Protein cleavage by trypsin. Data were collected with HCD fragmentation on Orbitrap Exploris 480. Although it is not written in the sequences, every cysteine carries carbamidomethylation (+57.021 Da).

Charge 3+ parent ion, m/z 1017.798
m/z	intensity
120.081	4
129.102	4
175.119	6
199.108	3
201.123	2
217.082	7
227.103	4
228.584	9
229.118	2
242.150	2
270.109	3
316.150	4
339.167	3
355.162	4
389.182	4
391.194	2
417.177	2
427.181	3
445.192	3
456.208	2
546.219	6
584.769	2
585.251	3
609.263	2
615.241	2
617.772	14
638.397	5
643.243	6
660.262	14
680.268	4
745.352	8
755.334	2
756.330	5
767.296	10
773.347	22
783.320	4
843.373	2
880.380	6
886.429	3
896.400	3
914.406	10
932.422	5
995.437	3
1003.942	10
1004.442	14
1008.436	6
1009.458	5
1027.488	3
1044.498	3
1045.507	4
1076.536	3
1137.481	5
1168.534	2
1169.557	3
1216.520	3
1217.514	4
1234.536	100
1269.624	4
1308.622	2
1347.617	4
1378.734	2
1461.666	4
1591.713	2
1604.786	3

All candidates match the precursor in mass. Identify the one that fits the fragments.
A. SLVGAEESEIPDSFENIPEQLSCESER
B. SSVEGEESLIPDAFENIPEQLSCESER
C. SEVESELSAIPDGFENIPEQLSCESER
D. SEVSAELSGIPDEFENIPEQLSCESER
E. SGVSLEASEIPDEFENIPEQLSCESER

SEVESELSAIPDGFENIPEQLSCESER, labeled C.

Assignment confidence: almost certain
Fragment ions: 120.081 (immonium F), 175.119 (y1), 199.108 (internal PE-CO), 201.123 (internal LS), 217.082 (b2), 227.103 (internal PE), 229.118 (internal EV), 242.150 (internal QL), 270.109 (internal PDG), 316.150 (b3), 355.162 (internal PEQ), 391.194 (y3), 417.177 (internal PDGF), 427.181 (b4-H2O), 445.192 (b4), 546.219 (internal PDGFE), 609.263 (y10-NH3 2+), 617.772 (y10 2+), 660.262 (internal PDGFEN), 680.268 (y5), 767.296 (y6), 843.373 (b8-H2O), 880.380 (y7), 914.406 (b9-H2O), 932.422 (b9), 995.437 (y17-NH3 2+), 1003.942 (y17 2+), 1004.442 (y17 2+ isotope), 1008.436 (y8), 1027.488 (b10-H2O), 1045.507 (b10), 1137.481 (y9), 1216.520 (y10-H2O), 1217.514 (y10-NH3), 1234.536 (y10), 1347.617 (y11), 1461.666 (b14)